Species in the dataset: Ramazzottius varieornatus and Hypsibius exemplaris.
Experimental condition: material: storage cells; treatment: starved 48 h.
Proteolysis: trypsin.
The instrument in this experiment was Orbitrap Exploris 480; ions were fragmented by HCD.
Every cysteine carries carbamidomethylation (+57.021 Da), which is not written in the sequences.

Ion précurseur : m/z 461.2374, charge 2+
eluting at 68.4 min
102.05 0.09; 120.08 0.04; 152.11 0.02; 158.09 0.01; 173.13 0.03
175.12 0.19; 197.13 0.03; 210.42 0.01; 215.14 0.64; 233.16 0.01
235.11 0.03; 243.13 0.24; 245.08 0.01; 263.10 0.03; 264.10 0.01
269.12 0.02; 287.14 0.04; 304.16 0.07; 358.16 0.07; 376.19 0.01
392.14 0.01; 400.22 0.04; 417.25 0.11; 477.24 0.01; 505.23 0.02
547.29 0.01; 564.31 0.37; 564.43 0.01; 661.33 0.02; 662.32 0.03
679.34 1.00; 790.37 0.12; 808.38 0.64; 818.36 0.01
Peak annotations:
679.34 → y5
808.38 → y6
215.14 → a2
564.31 → y4
243.13 → b2
175.12 → y1
790.37 → y6-H2O
417.25 → y3
102.05 → imm E
358.16 → b3
304.16 → y2
120.08 → imm F
400.22 → y3-NH3
287.14 → y2-NH3
662.32 → y5-NH3
263.10 → DF internal
235.11 → DF-CO internal
505.23 → b4
661.33 → y5-H2O
477.24 → a4
245.08 → ED internal
158.09 → y1-NH3
376.19 → DFL internal
547.29 → y4-NH3
Interpretation: LEDFLER
Confidence: 50%
Competing matches: IEDFLER (50%)
Observed mass: 920.460 Da